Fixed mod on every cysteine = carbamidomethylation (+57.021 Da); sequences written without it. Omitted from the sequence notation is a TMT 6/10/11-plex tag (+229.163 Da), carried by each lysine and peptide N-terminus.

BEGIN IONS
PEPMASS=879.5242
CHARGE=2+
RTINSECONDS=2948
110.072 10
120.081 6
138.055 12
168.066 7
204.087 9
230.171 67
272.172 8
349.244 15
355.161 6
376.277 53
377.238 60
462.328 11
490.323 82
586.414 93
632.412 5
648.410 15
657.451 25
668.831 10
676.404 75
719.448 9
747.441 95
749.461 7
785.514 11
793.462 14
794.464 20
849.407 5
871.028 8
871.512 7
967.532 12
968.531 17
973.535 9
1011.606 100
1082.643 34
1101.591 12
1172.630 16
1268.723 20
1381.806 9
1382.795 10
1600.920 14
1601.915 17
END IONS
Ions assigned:
y1 +K	376.277
y3 +PL	586.414
y4 +A	657.451
y5 +Q	785.514
y7 +PE	1011.606
y8 +A	1082.643
y9 +W	1268.723
y10 +L	1381.806
b1 +F	377.238
b2 +L	490.323
b3 +W	676.404
b4 +A	747.441
b6 +PE	973.535
b7 +Q	1101.591
b8 +A	1172.630
a1	349.244
a2	462.328
a3	648.410
a4	719.448
internal-PEQ	355.161
imm F	120.081
whole tag	230.171
Top hit: FLWAPEQAPLK (prob. 99%)
Mods: only the fixed ones; Elemental formula: C80[13C]8H134N16[15N]2O19; Theoretical neutral mass: 1757.0282 Da; Backbone bonds with an ion: 8 of 10; Measured neutral mass: 1757.034 Da; Cleavage: one end was not made by the enzyme; Order not fixed by the main ion series: P5-E6, P9-L10

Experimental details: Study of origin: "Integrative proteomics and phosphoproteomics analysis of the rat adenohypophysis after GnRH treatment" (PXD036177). The analysed material came from Rattus norvegicus. Sample details: material: adenohypophysis; multiplexed conditions: negative control and GnRH (gonadorelin) treated. The sample was digested using trypsin. Spectra were recorded on Q Exactive HF using HCD fragmentation.